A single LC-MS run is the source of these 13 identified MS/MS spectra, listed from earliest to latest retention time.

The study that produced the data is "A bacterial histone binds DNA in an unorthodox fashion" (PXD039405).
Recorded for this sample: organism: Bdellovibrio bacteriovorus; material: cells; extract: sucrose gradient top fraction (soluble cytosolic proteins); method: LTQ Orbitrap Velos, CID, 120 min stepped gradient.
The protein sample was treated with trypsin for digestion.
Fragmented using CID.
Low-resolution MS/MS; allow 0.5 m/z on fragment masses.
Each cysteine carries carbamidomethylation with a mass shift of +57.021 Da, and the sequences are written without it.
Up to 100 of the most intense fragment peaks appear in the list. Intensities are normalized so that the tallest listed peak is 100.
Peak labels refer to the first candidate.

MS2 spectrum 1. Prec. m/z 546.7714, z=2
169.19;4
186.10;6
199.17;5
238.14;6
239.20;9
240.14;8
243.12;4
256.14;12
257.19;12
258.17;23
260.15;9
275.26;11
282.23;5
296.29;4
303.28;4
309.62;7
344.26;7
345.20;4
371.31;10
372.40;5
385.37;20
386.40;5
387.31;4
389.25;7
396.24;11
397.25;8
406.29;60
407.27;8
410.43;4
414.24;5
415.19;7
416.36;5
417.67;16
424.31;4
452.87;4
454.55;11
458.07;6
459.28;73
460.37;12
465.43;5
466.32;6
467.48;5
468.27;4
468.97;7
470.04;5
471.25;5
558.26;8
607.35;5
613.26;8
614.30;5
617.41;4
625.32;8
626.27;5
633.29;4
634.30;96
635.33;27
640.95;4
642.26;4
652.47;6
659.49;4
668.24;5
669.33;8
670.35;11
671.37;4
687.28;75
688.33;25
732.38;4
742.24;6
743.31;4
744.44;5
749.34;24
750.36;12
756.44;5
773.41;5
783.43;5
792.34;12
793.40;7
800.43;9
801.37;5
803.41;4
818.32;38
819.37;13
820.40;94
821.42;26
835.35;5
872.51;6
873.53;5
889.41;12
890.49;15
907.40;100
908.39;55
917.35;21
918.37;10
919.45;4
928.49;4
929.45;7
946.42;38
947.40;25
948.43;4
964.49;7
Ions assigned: y_2 (275.26) | y_3 (406.29) | y_5 (634.30) | y_6 (749.34) | y_8 (964.49) | b_3 (344.26) | b_4 (459.28) | b_5 (558.26) | b_6 (687.28) | b_7 (818.32) | b_8 (946.42) | y_2-H2O (257.19) | y_2-NH3 (258.17) | b_6-H2O (669.33) | b_6-NH3 (670.35) | b_7-H2O (800.43) | b_8-H2O (928.49) | b_8-NH3 (929.45) | y_3 isotope (407.27) | b_4 isotope (460.37) | y_5 isotope (635.33) | b_6-NH3 isotope (671.37) | b_6 isotope (688.33) | y_6 isotope (750.36) | b_7 isotope (819.37)
Best candidate: KTNDVEMQK (prob. 0.99)
Calculated mass: 1091.5281 Da
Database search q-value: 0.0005

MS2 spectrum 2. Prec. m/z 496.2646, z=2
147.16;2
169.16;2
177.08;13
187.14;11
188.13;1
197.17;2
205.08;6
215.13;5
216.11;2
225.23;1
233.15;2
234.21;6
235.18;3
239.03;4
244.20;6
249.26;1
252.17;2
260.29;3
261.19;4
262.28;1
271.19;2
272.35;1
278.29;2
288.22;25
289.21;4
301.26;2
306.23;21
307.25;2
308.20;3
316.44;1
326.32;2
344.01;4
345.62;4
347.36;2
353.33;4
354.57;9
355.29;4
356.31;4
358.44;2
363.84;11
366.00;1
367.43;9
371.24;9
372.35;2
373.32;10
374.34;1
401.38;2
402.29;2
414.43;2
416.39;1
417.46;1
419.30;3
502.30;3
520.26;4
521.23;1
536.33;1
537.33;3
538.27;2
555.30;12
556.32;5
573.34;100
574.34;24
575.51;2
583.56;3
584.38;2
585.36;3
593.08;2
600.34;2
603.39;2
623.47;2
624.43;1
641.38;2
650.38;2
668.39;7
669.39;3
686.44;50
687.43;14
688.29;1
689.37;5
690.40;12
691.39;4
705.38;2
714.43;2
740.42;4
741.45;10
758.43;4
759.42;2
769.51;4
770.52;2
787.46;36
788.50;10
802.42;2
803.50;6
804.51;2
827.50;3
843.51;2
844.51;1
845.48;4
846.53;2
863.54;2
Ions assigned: y_2 (234.21) | y_3 (371.24) | y_5 (573.34) | y_6 (686.44) | y_7 (787.46) | b_2 (205.08) | b_3 (306.23) | b_4 (419.30) | b_5 (520.26) | b_7 (758.43) | b_8 (845.48) | y_5-H2O (555.30) | y_6-H2O (668.39) | y_7-H2O (769.51) | b_2-H2O (187.14) | b_3-H2O (288.22) | b_5-H2O (502.30) | b_7-H2O (740.42) | b_8-H2O (827.50) | a_2 (177.08) | y_3 isotope (372.35) | b_5 isotope (521.23) | y_5 isotope (574.34) | y_6 isotope (687.43) | b_7 isotope (759.42) | y_7-H2O isotope (770.52) | y_7 isotope (788.50) | b_8 isotope (846.53)
Best candidate: GFTITTHSK (prob. 0.99)
Calculated mass: 990.5134 Da
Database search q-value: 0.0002

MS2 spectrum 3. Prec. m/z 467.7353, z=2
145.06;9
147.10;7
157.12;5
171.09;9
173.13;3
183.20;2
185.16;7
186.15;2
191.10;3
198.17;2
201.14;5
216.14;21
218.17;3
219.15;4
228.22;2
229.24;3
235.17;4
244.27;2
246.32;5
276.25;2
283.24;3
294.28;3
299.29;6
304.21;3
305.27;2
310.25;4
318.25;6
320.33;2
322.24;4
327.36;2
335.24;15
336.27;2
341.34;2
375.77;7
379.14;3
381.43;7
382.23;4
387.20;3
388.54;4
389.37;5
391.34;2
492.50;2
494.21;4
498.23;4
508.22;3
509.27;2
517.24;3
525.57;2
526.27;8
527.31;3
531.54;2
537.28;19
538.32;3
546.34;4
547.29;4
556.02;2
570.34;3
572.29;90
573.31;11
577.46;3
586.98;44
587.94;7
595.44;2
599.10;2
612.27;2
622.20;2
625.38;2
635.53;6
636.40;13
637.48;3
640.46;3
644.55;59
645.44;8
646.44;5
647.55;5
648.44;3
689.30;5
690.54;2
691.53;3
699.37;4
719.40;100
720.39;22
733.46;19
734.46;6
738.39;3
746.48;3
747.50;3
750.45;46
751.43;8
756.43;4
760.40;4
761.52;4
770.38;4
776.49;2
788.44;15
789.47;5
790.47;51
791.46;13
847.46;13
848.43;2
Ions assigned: y_1 (147.10) | y_4 (572.29) | y_5 (719.40) | y_6 (790.47) | y_7 (847.46) | b_2 (145.06) | b_3 (216.14) | b_5 (526.27) | b_6 (689.30) | b_7 (788.44) | y_2-H2O (228.22) | b_3-H2O (198.17) | b_5-H2O (508.22) | b_7-H2O (770.38) | a_4 (335.24) | b_5 isotope (527.31) | y_4 isotope (573.31) | y_5 isotope (720.39) | b_7 isotope (789.47) | y_6 isotope (791.46) | y_7 isotope (848.43)
Best candidate: SGAFYYVK (prob. 0.99)
Calculated mass: 933.4596 Da
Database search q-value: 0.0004

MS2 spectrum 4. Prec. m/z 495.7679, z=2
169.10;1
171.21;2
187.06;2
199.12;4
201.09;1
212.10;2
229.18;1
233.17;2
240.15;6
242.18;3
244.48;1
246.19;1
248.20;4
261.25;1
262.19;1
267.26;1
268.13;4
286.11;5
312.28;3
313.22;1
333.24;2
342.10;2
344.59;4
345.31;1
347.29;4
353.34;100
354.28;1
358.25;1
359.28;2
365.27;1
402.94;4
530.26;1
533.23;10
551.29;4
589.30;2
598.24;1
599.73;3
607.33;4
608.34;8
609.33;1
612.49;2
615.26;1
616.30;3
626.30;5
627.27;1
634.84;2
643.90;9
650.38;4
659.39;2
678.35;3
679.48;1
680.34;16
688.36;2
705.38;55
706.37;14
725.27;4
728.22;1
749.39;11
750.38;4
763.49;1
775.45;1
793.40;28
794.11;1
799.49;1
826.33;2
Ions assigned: y_2 (248.20) | y_3 (347.29) | y_5 (608.34) | y_6 (705.38) | y_6 2+ (353.34) | b_2 (187.06) | b_3 (286.11) | y_6-NH3 (688.36) | b_3-H2O (268.13) | b_6-H2O (626.30) | b_7-H2O (725.27) | b_8-H2O (826.33) | a_6 (616.30) | y_5 isotope (609.33) | y_6 isotope (706.37)
Best candidate: EGVPNFVTK (prob. 0.98)
Calculated mass: 989.5182 Da
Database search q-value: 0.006

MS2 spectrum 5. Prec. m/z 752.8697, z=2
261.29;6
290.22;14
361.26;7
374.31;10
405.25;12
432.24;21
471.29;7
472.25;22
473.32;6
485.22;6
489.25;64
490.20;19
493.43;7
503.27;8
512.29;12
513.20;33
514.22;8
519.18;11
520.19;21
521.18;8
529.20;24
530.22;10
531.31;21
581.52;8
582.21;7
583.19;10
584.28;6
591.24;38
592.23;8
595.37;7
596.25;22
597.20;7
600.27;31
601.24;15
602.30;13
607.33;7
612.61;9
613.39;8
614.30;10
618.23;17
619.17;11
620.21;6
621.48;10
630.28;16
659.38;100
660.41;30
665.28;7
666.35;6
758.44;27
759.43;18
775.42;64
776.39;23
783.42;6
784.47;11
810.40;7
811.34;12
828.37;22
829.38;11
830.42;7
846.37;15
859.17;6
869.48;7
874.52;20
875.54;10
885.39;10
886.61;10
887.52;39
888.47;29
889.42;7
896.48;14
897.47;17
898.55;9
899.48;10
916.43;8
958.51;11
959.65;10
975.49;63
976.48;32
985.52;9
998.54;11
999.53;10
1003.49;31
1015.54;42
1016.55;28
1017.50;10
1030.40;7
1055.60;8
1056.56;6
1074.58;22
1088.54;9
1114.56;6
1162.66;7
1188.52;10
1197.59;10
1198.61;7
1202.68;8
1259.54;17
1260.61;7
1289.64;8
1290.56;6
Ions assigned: y_2 (261.29) | y_3 (374.31) | y_4 (489.25) | y_6 (659.38) | y_7 (758.44) | y_8 (887.52) | y_9 (958.51) | y_10 (1015.54) | y_11 (1162.66) | b_4 (490.20) | b_6 (618.23) | b_8 (846.37) | y_4-H2O (471.29) | y_8-H2O (869.48) | b_5-H2O (529.20) | b_6-H2O (600.27) | b_8-H2O (828.37) | b_9-H2O (885.39) | b_11-NH3 (1114.56) | a_5 (519.18) | y_4-NH3 or b_4-H2O (472.25) | y_10-NH3 or b_10-H2O (998.54) | y_6 isotope (660.41)
Best candidate: EVNM[Oxidation]GAEVGIDLNK (prob. 0.99)
Calculated mass: 1503.7239 Da
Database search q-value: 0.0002

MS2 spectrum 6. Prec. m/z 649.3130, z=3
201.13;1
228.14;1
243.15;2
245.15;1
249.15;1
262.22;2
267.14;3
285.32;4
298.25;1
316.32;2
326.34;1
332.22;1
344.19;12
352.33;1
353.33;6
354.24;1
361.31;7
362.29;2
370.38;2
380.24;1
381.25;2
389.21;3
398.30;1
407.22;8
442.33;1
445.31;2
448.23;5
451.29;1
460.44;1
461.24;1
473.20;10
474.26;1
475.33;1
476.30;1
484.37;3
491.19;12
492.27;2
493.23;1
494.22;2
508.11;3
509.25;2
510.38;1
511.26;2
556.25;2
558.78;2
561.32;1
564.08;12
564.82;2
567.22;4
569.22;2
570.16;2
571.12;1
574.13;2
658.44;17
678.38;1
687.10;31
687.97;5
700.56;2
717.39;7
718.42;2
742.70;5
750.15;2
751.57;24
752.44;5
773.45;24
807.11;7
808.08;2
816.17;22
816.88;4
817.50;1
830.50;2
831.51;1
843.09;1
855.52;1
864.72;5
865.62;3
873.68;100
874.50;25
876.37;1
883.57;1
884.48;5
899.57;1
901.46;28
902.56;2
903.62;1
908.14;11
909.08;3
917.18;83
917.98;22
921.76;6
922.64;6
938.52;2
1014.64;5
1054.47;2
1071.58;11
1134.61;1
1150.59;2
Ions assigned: y_4 (448.23) | y_7 (717.39) | y_8 (830.50) | y_9 2+ (484.37) | y_12 2+ (658.44) | y_13 2+ (687.10) | y_14 2+ (751.57) | y_15 2+ (816.17) | y_16 2+ (873.68) | y_17 2+ (917.18) | b_5 (574.13) | b_10 2+ (558.78) | y_17-H2O 2+ (908.14) | y_7 isotope (718.42) | y_8 isotope (831.51)
Best candidate: ISDEEGNFSHLAVVGEDK (prob. 0.99)
Calculated mass: 1944.9065 Da
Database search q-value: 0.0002

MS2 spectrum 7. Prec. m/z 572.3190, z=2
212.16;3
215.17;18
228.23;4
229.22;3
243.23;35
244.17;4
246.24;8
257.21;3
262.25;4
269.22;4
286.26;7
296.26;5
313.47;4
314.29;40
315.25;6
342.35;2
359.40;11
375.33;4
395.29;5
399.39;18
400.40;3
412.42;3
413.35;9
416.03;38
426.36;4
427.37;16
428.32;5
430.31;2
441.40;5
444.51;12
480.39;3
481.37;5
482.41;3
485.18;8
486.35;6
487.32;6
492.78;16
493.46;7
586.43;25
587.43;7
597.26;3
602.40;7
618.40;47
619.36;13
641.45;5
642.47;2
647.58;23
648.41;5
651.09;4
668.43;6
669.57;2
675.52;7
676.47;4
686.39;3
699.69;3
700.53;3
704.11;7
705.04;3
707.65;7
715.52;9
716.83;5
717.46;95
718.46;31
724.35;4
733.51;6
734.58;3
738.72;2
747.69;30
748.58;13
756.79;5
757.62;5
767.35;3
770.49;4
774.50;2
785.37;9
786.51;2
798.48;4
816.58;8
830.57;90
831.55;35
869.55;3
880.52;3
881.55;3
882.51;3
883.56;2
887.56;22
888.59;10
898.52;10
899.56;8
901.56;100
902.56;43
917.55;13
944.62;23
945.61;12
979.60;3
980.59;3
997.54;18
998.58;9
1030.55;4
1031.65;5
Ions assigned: y_2 (262.25) | y_3 (375.33) | y_5 (618.40) | y_6 (717.46) | y_6 2+ (359.40) | y_7 (830.57) | y_7 2+ (416.03) | y_8 (901.56) | y_9 (1030.55) | b_2 (243.23) | b_3 (314.29) | b_4 (427.37) | b_6 (641.45) | b_8 (882.51) | b_9 (997.54) | b_3-H2O (296.26) | b_9-H2O (979.60) | a_2 (215.17) | a_3 (286.26) | a_4 (399.39) | b_4 isotope (428.32) | y_5 isotope (619.36) | b_6 isotope (642.47) | y_6 isotope (718.46) | y_7 isotope (831.55) | y_8 isotope (902.56) | b_9 isotope (998.58)
Best candidate: LEAIVDQLDK (prob. 0.99)
Calculated mass: 1142.6183 Da
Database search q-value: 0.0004

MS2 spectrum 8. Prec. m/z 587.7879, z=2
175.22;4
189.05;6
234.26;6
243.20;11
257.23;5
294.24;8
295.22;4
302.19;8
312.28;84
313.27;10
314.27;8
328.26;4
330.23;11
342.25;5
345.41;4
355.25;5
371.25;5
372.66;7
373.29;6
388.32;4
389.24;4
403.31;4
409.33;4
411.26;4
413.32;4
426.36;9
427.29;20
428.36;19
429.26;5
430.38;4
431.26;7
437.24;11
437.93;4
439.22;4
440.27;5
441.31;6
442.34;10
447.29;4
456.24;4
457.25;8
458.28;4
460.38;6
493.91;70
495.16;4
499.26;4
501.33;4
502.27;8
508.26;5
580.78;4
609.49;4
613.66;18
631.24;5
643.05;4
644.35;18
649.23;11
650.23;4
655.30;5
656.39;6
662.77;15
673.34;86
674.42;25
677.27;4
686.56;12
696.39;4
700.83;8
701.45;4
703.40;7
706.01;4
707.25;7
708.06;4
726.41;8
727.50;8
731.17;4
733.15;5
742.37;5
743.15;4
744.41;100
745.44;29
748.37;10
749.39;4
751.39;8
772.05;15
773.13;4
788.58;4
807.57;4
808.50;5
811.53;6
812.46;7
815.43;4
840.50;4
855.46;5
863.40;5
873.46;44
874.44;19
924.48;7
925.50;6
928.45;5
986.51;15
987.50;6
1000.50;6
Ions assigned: y_1 (175.22) | y_2 (312.28) | y_3 (427.29) | y_5 (673.34) | y_6 (744.41) | y_7 (873.46) | y_7 2+ (437.24) | y_8 (986.51) | y_8 2+ (493.91) | b_2 (189.05) | b_3 (302.19) | b_4 (431.26) | b_5 (502.27) | b_6 (649.23) | b_7 (748.37) | b_8 (863.40) | b_9 (1000.50) | y_4-H2O (508.26) | y_5-H2O (655.30) | y_6-H2O (726.41) | y_7-H2O (855.46) | a_4 (403.31) | b_6 isotope (650.23) | y_5 isotope (674.42) | y_6 isotope (745.44) | b_7 isotope (749.39) | y_7 isotope (874.44) | y_8 isotope (987.50)
Best candidate: GMLEAFVDHR (prob. 0.99)
Calculated mass: 1173.5601 Da
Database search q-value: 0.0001

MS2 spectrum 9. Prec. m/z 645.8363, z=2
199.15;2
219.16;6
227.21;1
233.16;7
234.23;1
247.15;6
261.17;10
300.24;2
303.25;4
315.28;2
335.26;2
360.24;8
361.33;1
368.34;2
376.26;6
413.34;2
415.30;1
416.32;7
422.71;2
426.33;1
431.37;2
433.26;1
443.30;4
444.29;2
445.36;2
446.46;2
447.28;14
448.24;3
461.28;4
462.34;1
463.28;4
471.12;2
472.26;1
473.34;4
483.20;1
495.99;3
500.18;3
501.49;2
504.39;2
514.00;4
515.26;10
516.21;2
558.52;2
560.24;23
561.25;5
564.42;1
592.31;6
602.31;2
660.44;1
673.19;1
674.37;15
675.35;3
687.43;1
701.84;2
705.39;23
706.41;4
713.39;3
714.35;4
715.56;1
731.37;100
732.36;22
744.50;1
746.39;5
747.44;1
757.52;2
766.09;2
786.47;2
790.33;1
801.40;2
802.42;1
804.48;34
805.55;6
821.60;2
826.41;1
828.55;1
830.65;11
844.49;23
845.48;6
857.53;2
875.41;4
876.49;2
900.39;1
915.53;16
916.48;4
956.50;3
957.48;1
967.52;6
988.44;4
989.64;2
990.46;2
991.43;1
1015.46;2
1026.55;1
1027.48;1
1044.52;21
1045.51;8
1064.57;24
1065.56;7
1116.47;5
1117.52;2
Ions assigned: y_2 (303.25) | y_3 (416.32) | y_5 (674.37) | y_6 (731.37) | y_7 (844.49) | y_8 (915.53) | y_9 (1044.52) | b_2 (247.15) | b_3 (376.26) | b_4 (447.28) | b_5 (560.24) | b_7 (746.39) | b_8 (875.41) | b_9 (988.44) | b_10 (1116.47) | y_6-H2O (713.39) | y_6-NH3 (714.35) | b_8-H2O (857.53) | a_2 (219.16) | b_4 isotope (448.24) | b_5 isotope (561.25) | y_5 isotope (675.35) | y_6 isotope (732.36) | b_7 isotope (747.44) | y_7 isotope (845.48) | b_8 isotope (876.49) | y_8 isotope (916.48) | y_9 isotope (1045.51) | b_10 isotope (1117.52)
Best candidate: FVEALGEELQR (prob. 0.99)
Calculated mass: 1289.6616 Da
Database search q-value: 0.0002

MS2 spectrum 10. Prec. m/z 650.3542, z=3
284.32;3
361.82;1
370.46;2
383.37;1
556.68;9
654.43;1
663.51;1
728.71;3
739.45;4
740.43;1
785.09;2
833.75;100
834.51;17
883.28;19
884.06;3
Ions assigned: y_3 (383.37) | y_6 (739.45) | y_13 2+ (728.71) | y_14 2+ (785.09) | y_15 2+ (833.75) | y_16 2+ (883.28) | b_3 (284.32) | y_6 isotope (740.43)
Best candidate: AIVPLMQAADSIWGIHAR (prob. 0.90)
Calculated mass: 1948.0353 Da
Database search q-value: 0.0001

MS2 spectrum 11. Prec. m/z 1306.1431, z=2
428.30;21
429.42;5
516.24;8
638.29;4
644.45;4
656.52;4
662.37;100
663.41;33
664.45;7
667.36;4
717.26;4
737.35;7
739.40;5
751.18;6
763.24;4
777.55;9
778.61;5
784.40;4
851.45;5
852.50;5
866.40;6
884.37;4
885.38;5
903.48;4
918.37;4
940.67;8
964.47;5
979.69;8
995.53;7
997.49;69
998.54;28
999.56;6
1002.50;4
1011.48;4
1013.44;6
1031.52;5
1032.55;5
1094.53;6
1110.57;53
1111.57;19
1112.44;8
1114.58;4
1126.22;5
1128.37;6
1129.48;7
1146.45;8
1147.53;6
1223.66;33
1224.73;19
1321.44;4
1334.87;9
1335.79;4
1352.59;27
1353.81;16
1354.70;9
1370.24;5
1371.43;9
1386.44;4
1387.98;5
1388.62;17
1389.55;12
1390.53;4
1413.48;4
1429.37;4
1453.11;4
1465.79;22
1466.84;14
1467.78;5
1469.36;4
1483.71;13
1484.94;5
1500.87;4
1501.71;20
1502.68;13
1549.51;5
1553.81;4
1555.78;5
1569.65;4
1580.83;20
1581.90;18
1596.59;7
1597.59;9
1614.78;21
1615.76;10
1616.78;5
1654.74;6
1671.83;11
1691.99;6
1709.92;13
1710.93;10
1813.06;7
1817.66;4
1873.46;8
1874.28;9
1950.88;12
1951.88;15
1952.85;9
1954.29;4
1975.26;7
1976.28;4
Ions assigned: y_4 (428.30) | y_6 (662.37) | y_7 (777.55) | y_8 (940.67) | y_9 (997.49) | y_10 (1110.57) | y_11 (1223.66) | y_12 (1352.59) | y_13 (1465.79) | y_14 (1580.83) | y_15 (1709.92) | b_5 (638.29) | b_6 (739.40) | b_8 (1031.52) | b_9 (1146.45) | b_11 (1388.62) | b_12 (1501.71) | b_13 (1614.78) | b_14 (1671.83) | y_6-H2O (644.45) | b_7-H2O (884.37) | b_7-NH3 (885.38) | b_8-H2O (1013.44) | b_9-H2O (1128.37) | b_9-NH3 (1129.48) | b_12-H2O (1483.71) | y_4 isotope (429.42) | y_6 isotope (663.41) | y_7 isotope (778.61) | y_9 isotope (998.54) | y_10 isotope (1111.57) | b_9 isotope (1147.53) | y_11 isotope (1224.73) | b_11 isotope (1389.55) | y_13 isotope (1466.84) | b_12 isotope (1502.68) | y_14 isotope (1581.90) | b_13 isotope (1615.76) | y_15 isotope (1710.93)
Best candidate: DLFDFTYEDIEIIGYDPHPAIK (prob. 0.99)
Calculated mass: 2610.2530 Da
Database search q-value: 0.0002

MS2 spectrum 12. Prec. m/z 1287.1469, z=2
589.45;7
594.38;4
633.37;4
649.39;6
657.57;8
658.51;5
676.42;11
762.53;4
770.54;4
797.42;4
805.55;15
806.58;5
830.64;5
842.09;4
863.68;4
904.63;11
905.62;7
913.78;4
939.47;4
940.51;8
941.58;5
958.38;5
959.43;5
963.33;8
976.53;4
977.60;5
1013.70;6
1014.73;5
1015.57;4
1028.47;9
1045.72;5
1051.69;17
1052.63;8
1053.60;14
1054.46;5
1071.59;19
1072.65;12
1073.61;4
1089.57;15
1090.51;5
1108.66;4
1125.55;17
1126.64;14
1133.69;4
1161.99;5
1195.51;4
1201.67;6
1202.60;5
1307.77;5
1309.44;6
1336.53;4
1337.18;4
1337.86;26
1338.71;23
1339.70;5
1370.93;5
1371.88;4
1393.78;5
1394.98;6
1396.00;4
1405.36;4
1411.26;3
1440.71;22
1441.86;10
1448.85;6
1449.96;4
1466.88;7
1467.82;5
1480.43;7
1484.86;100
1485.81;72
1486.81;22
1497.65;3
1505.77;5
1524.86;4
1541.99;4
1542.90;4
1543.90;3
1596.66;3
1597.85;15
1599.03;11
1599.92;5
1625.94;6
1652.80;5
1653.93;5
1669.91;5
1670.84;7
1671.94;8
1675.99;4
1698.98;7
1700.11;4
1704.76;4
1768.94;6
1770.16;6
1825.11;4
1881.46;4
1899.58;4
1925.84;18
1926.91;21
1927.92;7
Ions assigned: y_5 (589.45) | y_6 (676.42) | y_7 (805.55) | y_8 (904.63) | y_9 (1051.69) | y_12 (1337.86) | y_13 (1484.86) | y_14 (1597.85) | y_15 (1698.98) | y_17 2+ (963.33) | b_5 (649.39) | b_8 (976.53) | b_9 (1089.57) | b_11 (1307.77) | b_14 (1669.91) | b_15 (1768.94) | y_13-H2O (1466.88) | b_8-NH3 (959.43) | b_9-H2O (1071.59) | b_13-NH3 (1505.77) | b_14-NH3 (1652.80) | y_7 isotope (806.58) | y_8 isotope (905.62) | y_9 isotope (1052.63) | b_9 isotope (1090.51) | y_12 isotope (1338.71) | y_13 isotope (1485.81) | y_14 isotope (1599.03) | b_14-NH3 isotope (1653.93) | y_15 isotope (1700.11)
Best candidate: EIYENPETIFASQFVESTSLLR (prob. 0.99)
Calculated mass: 2572.2697 Da
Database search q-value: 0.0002

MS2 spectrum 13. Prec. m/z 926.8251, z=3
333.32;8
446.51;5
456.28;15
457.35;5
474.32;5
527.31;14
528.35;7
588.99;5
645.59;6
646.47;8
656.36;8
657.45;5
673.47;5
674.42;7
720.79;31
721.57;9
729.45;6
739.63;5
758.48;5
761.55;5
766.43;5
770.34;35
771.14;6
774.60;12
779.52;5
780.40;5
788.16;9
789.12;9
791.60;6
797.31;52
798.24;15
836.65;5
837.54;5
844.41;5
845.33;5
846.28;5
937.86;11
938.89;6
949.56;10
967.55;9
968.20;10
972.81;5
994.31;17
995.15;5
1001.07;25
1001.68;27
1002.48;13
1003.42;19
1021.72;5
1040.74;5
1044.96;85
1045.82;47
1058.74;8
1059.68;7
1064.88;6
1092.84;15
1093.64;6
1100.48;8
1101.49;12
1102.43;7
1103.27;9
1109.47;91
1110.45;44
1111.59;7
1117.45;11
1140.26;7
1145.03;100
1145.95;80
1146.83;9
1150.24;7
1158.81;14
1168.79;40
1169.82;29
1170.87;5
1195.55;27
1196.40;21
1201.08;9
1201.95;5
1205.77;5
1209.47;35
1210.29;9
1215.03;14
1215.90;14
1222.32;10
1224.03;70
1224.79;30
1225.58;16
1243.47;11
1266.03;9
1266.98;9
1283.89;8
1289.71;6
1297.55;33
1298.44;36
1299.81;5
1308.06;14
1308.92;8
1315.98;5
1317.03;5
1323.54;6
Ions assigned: y_6 (646.47) | y_7 (774.60) | y_11 (1168.79) | y_12 (1283.89) | y_13 2+ (720.79) | y_14 2+ (770.34) | y_18 2+ (1001.07) | y_19 2+ (1044.96) | y_21 2+ (1145.03) | y_22 2+ (1195.55) | y_24 2+ (1297.55) | b_19 2+ (1003.42) | y_20 2+ or b_11-H2O (1109.47) | y_23 2+ or b_23 2+ (1224.03) | y_11 isotope (1169.82)
Best candidate: QGFGTAESFMALVRDPALIQSLLGEK (prob. 0.99)
Calculated mass: 2777.4422 Da
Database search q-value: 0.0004